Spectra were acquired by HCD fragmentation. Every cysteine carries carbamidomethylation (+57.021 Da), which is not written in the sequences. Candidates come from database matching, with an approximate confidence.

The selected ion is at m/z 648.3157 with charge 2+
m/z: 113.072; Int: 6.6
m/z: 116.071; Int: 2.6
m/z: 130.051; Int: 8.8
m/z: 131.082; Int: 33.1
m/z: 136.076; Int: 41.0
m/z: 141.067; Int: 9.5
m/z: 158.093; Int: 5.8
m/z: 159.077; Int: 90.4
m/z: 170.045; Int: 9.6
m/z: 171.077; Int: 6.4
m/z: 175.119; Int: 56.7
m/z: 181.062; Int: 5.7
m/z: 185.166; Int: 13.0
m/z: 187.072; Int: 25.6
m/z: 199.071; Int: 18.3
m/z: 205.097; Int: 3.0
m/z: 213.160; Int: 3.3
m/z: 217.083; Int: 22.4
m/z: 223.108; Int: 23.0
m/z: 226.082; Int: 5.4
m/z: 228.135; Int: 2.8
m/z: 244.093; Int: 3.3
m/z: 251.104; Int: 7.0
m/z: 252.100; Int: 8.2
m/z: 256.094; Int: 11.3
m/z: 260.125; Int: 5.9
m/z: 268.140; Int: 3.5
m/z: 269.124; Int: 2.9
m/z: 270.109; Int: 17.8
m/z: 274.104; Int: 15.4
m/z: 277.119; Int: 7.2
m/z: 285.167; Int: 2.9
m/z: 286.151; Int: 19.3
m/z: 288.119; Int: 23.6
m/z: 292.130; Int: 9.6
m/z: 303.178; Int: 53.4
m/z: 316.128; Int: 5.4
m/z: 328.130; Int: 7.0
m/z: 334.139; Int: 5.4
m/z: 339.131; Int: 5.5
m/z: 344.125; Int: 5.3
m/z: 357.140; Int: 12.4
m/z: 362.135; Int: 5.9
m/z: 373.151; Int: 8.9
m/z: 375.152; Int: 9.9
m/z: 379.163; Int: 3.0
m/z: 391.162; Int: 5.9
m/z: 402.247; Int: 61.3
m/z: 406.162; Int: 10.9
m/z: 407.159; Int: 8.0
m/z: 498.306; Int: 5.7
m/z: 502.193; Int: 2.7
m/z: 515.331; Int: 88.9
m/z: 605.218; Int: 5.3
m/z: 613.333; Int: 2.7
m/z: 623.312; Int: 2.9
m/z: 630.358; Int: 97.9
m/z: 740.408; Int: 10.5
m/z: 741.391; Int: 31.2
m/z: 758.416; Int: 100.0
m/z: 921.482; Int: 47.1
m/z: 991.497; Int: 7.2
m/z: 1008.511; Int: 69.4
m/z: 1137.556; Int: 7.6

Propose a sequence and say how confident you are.
TGESYQDLVQR
Probability: 99%
Also possible: none in contention

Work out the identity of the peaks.
758.416: y(6) | 630.358: y(5) | 159.077: b(2) | 515.331: y(4) | 1008.511: y(8) | 402.247: y(3) | 175.119: y(1) | 303.178: y(2) | 921.482: y(7) | 136.076: imm(Y) | 131.082: a(2) | 741.391: y(6)-NH3 | 187.072: int GE | 288.119: b(3) | 223.108: int SY-CO | 217.083: int ES | 286.151: y(2)-NH3 | 199.071: int ES-H2O | 270.109: b(3)-H2O | 274.104: int GES | 185.166: int LV-CO | 357.140: b(4)-H2O | 256.094: int GES-H2O | 740.408: y(6)-H2O | 375.152: b(4) | 292.130: int YQ | 141.067: b(2)-H2O | 407.159: int YQD | 1137.556: y(9) | 251.104: int SY | 260.125: a(3) | 158.093: y(1)-NH3 | 498.306: y(4)-NH3 | 244.093: int QD | 213.160: int LV | 379.163: int SYQ | 285.167: y(2)-H2O | 228.135: int VQ | 613.333: y(5)-NH3

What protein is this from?
6-phosphofructo-2-kinase/fructose-2,6-bisphosphatase 3 (PFKFB3, Q16875), residues 359 to 369.

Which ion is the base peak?
The peak at m/z 758.416 is y(6): the last 6 residues (QDLVQR), charge 1+.

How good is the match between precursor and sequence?
Theoretical m/z 648.3149; mass error +1.2 ppm.